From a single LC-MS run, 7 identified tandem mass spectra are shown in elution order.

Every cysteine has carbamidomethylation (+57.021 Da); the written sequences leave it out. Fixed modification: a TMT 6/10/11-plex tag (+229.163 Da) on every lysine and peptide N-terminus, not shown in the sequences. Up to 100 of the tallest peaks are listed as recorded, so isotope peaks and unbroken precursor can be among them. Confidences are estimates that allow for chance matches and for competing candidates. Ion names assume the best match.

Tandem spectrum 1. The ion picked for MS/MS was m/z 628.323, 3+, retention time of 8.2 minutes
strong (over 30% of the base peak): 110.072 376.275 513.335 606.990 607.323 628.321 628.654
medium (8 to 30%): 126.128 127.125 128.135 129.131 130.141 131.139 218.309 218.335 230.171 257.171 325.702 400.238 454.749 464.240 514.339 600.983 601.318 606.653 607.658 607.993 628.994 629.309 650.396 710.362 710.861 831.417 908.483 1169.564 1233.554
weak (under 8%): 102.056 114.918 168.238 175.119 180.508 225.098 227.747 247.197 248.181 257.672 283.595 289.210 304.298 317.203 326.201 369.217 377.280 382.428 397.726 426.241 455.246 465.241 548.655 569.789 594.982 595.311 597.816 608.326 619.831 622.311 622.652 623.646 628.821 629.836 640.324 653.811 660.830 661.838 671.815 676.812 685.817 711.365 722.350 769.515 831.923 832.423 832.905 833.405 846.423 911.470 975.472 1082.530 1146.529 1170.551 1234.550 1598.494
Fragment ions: y1 +K 376.275 | y2 +H 513.335 | y2(2+) 257.171 | y3 +H 650.396 | y3(2+) 325.702 | y4(2+) +S 369.217 | y5(2+) +G 397.726 | y6(2+) +G 426.241 | y7 +G 908.483 | y7(2+) 454.749 | y9(2+) +TE 569.789 | y11(2+) +PS 661.838 | y12(2+) +P 710.362 | b1 +S 317.203 | b2 +M[Oxidation] 464.240 | b6 846.423 | b7 +E 975.472 | b10 +GGG 1146.529 | b11 +S 1233.554 | b12(2+) +H 685.817 | b2-64 400.238 | b4-18 640.324 | b7-64 911.470 | b10-64 1082.530 | b11-64 1169.564 | b12-18(2+) 676.812 | a1 289.210 | prec-64(3+) 606.990 | prec-18(3+) 622.311 | prec(3+) 628.321 | internal SH 225.098 | Imm-E 102.056 | Imm-H 110.072 | tag ion 230.171 | reporter ion 126.128 | reporter ion 127.125 | reporter ion 128.135 | reporter ion 129.131 | reporter ion 130.141 | reporter ion 131.139 | y2(2+)+i 257.672 | y3(2+)+i 326.201 | y1+i 377.280 | y7(2+)+i 455.246 | b2+i 465.241 | y2+i 514.339 | prec-64(3+)+i 607.323 | prec-64(3+)+2i 607.658 | prec-64(3+)+3i 607.993 | prec(3+)+i 628.654 | prec(3+)+2i 628.994 | y12(2+)+i 710.861 | y12(2+)+2i 711.365 | b11+i 1234.550
Peptide call: SM[Oxidation]PPSTEGGGSHHK
Confidence: 0.99
PTMs: oxidation on M2
Intensity explained: 81%

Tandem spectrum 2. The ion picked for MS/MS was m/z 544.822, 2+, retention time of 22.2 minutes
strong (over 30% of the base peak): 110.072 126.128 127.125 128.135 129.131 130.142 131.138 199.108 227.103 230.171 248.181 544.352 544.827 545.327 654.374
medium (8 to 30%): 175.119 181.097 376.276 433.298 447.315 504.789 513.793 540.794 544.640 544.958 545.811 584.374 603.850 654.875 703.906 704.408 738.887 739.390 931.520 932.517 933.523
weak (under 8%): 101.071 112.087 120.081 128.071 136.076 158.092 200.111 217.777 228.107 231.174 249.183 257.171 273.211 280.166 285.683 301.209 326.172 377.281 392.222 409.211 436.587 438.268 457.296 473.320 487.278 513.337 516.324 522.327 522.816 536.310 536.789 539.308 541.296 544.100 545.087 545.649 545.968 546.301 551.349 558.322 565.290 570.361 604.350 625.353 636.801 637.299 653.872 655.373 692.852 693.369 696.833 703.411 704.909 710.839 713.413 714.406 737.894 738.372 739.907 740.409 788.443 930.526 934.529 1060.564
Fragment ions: y1 +R 175.119 | y6 788.443 | b1 +A 301.209 | b2 +H 438.268 | b3 +L 551.349 | b4 +Y 714.406 | y1-17 158.092 | b5-18(2+) 392.222 | a1 273.211 | prec-17(2+) 536.310 | prec(2+) 544.827 | Imm-H 110.072 | Imm-R-17 112.087 | Imm-Y 136.076 | tag ion 230.171 | reporter ion 126.128 | reporter ion 127.125 | reporter ion 128.135 | reporter ion 129.131 | reporter ion 130.142 | reporter ion 131.138 | tag ion+i 231.174 | prec(2+)+i 545.327
Peptide call: AHLYSLR
Confidence: 0.90
PTMs: only the fixed ones
Intensity explained: 44%
Source protein: protein-lysine 6-oxidase (Loxl1, A6J500)

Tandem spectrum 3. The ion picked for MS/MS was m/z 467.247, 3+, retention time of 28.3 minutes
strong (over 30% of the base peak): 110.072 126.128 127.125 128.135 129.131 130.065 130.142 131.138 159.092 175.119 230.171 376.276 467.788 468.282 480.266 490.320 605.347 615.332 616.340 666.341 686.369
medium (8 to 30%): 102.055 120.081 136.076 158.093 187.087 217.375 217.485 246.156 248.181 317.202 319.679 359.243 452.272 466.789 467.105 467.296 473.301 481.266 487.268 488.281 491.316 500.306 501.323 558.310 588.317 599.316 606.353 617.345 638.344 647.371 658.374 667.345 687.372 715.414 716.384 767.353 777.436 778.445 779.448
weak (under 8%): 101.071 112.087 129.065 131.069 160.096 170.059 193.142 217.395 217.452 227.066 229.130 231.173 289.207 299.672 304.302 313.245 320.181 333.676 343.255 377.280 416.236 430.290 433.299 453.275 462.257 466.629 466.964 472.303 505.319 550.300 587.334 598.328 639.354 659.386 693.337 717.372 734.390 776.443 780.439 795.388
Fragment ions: y1 +K 376.276 | y2 +N 490.320 | y3 +D 605.347 | y4 +E 734.390 | b1 +S 317.202 | b2 +Y 480.266 | b3 +W 666.341 | b4 +E 795.388 | y3-18 587.334 | y3-17 588.317 | y4-18 716.384 | b2-18 462.257 | a1 289.207 | a2 452.272 | a3 638.344 | Imm-E 102.055 | Imm-Y 136.076 | Imm-W 159.092 | tag ion 230.171 | reporter ion 126.128 | reporter ion 127.125 | reporter ion 128.135 | reporter ion 129.131 | reporter ion 130.142 | reporter ion 131.138 | Imm-W+i 160.096 | tag ion+i 231.173 | y1+i 377.280 | a2+i 453.275 | b2+i 481.266 | y3+i 606.353 | b3+i 667.345
Peptide call: SYWEDNK
Confidence: 0.99
PTMs: only the fixed ones
Intensity explained: 43%
Source protein: Carboxypeptidase E (Cpe, P15087)
Likely co-fragmented peptide: GEAAGAVQELAR/3 at m/z 467.60, with y1 175.119 | y2 246.156 | y3 359.243 | b2 416.236 | y4 488.281 | b4 558.310 | b5 615.332 | y5 616.340 | b6 686.369 | y6 715.414

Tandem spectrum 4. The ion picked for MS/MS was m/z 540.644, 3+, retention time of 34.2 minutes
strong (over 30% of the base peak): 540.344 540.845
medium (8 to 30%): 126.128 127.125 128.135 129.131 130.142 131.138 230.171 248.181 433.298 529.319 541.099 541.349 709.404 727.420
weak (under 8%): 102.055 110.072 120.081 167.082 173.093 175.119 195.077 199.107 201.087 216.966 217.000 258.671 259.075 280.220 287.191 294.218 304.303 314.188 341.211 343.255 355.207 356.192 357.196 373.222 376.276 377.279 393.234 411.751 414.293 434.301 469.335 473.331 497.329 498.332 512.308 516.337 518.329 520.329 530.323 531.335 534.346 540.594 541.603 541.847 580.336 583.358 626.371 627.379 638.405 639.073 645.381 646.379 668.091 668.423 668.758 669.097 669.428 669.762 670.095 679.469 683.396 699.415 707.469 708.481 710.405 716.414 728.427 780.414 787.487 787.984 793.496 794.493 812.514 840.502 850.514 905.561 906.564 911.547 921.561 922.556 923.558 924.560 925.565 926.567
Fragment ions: y1 +K 376.276 | y2 +G 433.298 | y3 +M[Oxidation] 580.336 | y5 +AE 780.414 | b1 +I 343.255 | b2 +A 414.293 | b3 +D 529.319 | b4 +P 626.371 | b5 +T 727.420 | b6 +L 840.502 | b7 +A 911.547 | y3-64 516.337 | y4-64 645.381 | y5-64 716.414 | b5-18 709.404 | a6 812.514 | Imm-E 102.055 | tag ion 230.171 | reporter ion 126.128 | reporter ion 127.125 | reporter ion 128.135 | reporter ion 129.131 | reporter ion 130.142 | reporter ion 131.138 | y1+i 377.279 | y2+i 434.301 | b3+i 530.323 | y4-64+i 646.379 | b5-18+i 710.405 | b5+i 728.427
Peptide call: IADPTLAEM[Oxidation]GK
Confidence: 0.99
PTMs: oxidation on M9
Intensity explained: 32%
Source protein: Pyridoxal-dependent decarboxylase domain-containing protein 1 (Pdxdc1, A0A1W2Q6L1)

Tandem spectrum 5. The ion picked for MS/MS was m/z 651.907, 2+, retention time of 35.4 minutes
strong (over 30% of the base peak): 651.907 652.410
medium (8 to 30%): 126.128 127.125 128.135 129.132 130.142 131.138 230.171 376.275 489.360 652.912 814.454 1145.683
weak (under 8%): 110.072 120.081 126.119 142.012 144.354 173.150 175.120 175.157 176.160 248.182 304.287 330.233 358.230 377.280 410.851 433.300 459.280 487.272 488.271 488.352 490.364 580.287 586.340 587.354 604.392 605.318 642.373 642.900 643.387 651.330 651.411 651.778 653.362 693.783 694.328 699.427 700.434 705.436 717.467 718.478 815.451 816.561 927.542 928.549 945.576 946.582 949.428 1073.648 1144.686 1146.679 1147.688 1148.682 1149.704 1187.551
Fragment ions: y1 +K 376.275 | y2 +I 489.360 | y3 +D 604.392 | y4 +I 717.467 | y6 +EV 945.576 | b1 +Q 358.230 | b2 +E 487.272 | b3 +V 586.340 | b4 +I 699.427 | b5 +D 814.454 | b6 +I 927.542 | y3-17 587.354 | a1 330.233 | a2 459.280 | prec-18(2+) 642.900 | prec-17(2+) 643.387 | prec(2+) 651.907 | tag ion 230.171 | reporter ion 126.119 | reporter ion 126.128 | reporter ion 127.125 | reporter ion 128.135 | reporter ion 129.132 | reporter ion 130.142 | reporter ion 131.138 | y1+i 377.280 | b2+i 488.271 | y2+i 490.364 | prec(2+)+i 652.410 | prec(2+)+2i 652.912 | b4+i 700.434 | b5+i 815.451 | b6+i 928.549 | y6+i 946.582
Peptide call: QEVIDIK
Confidence: 0.99
PTMs: only the fixed ones
Intensity explained: 81%
Source protein: Endoplasmic reticulum aminopeptidase 1 (Erap1, Q9JJ22)

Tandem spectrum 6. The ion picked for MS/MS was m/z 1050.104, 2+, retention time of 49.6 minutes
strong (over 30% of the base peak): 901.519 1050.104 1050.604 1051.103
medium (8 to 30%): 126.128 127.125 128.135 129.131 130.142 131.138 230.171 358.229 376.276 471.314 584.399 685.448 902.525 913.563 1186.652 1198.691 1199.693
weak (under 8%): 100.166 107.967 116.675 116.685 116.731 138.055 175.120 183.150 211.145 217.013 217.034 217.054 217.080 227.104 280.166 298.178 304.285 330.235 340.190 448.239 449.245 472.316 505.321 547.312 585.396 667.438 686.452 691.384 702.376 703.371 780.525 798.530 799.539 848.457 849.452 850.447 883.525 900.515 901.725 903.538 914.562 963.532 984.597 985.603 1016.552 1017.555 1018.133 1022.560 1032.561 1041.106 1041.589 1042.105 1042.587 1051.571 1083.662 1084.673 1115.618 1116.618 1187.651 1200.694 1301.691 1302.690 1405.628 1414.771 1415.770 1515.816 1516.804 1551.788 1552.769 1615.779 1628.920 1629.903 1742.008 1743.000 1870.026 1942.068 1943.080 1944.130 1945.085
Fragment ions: y1 +K 376.276 | y2 +E 505.321 | y4 +GE 691.384 | y6 +PL 901.519 | y7 +D 1016.552 | y8 +V 1115.618 | y9 +A 1186.652 | y10 +D 1301.691 | y11 +L 1414.771 | y12 +T 1515.816 | y13 +L 1628.920 | b1 +Q 358.229 | b2 +L 471.314 | b3 +L 584.399 | b4 +T 685.448 | b5 +L 798.530 | b6 +D 913.563 | b7 +A 984.597 | b8 +V 1083.662 | b9 +D 1198.691 | b4-18 667.438 | b5-18 780.525 | a1 330.235 | prec-18(2+) 1041.106 | prec-17(2+) 1041.589 | prec(2+) 1050.104 | internal PL-28 183.150 | internal PL 211.145 | tag ion 230.171 | reporter ion 126.128 | reporter ion 127.125 | reporter ion 128.135 | reporter ion 129.131 | reporter ion 130.142 | reporter ion 131.138 | b2+i 472.316 | b4+i 686.452 | b5+i 799.539 | y6+i 902.525 | b6+i 914.562 | b7+i 985.603 | y7+i 1017.555 | prec(2+)+i 1050.604 | prec(2+)+2i 1051.103 | b8+i 1084.673 | y8+i 1116.618 | y9+i 1187.651 | b9+i 1199.693 | b9+2i 1200.694 | y10+i 1302.690 | y11+i 1415.770
Peptide call: QLLTLDAVDPLGEEK
Confidence: 0.99
PTMs: only the fixed ones
Intensity explained: 84%
Source protein: BAG family molecular chaperone regulator 5 (Bag5, Q5QJC9)

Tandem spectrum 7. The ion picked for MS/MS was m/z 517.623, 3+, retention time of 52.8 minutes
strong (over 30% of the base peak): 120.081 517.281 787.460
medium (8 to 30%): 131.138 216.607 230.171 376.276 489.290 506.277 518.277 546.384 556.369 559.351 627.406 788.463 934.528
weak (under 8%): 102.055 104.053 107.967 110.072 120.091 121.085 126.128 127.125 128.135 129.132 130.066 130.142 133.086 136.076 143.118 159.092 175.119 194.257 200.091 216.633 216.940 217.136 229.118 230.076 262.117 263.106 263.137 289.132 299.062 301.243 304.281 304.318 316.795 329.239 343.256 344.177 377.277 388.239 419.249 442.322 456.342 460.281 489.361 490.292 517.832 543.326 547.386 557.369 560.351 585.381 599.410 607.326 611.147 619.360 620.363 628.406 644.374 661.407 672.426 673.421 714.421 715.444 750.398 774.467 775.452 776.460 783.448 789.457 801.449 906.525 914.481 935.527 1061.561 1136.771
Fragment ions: y1 +R 175.119 | y3 +LM 419.249 | y4 +S 506.277 | y5 +L 619.360 | y6 +M 750.398 | b1 +L 343.256 | b2 +L 456.342 | b3 +E 585.381 | b4 +E 714.421 | b5 +S 801.449 | y2-17 289.132 | b5-18 783.448 | b6-18 914.481 | Imm-E 102.055 | Imm-M 104.053 | tag ion 230.171 | reporter ion 126.128 | reporter ion 127.125 | reporter ion 128.135 | reporter ion 129.132 | reporter ion 130.142 | reporter ion 131.138 | y5+i 620.363
Peptide call: LLEESMLSLMR
Confidence: 0.90
PTMs: only the fixed ones
Intensity explained: 17%
Source protein: Spectrin repeat containing, nuclear envelope family member 3 (Syne3, A0ABK0KWW8)
Likely co-fragmented peptide: VINAFNDGLK/3 at m/z 516.98, with y1 376.276 | b2 442.322 | y2 489.361 | y3 546.384 | b3 556.369 | b4 627.406 | y4 661.407 | b5 774.467 | y5 775.452

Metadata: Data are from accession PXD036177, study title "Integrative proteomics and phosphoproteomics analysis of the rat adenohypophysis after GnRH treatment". Organism(s): Rattus norvegicus. Sample conditions: material: adenohypophysis; multiplexed conditions: negative control and GnRH (gonadorelin) treated. Digestion protease: trypsin. Which instrument and fragmentation? Q Exactive HF and HCD.